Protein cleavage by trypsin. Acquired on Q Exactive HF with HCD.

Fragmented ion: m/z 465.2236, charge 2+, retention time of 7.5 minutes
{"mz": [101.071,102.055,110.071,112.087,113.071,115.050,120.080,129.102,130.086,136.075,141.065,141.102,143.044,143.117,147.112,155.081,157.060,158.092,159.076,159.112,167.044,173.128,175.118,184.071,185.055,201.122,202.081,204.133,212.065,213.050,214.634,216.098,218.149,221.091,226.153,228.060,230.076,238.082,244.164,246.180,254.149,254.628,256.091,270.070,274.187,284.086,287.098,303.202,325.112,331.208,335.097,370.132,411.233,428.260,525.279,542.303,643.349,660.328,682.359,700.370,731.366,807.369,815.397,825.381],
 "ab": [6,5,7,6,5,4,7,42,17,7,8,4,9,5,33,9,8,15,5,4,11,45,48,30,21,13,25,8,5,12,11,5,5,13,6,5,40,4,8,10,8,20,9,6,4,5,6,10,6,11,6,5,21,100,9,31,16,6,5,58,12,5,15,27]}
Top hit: NDGTNPGVR
ID confidence: 99%
Mods: none
Error: -3.9 ppm
Backbone bonds with an ion: 8 of 8
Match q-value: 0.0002
Residues whose order the peaks leave open: none
Peak labels: imm. R-17 at 112.087; internal-GT-18 at 141.065; internal-PG at 155.081; y1-17 at 158.092; internal-GT at 159.076; y1 at 175.118; a2 at 202.081; b2-18 at 212.065; b2-17 at 213.050; y4^2 at 214.634; internal-TN at 216.098; b2 at 230.076; internal-PGV at 254.149; b3-17 at 270.070; y2 at 274.187; b3 at 287.098; y3 at 331.208; b4-18 at 370.132; y4-17 at 411.233; y4 at 428.260; y5-17 at 525.279; y5 at 542.303; y6 at 643.349; y7-18 at 682.359; y7 at 700.370; y8 at 815.397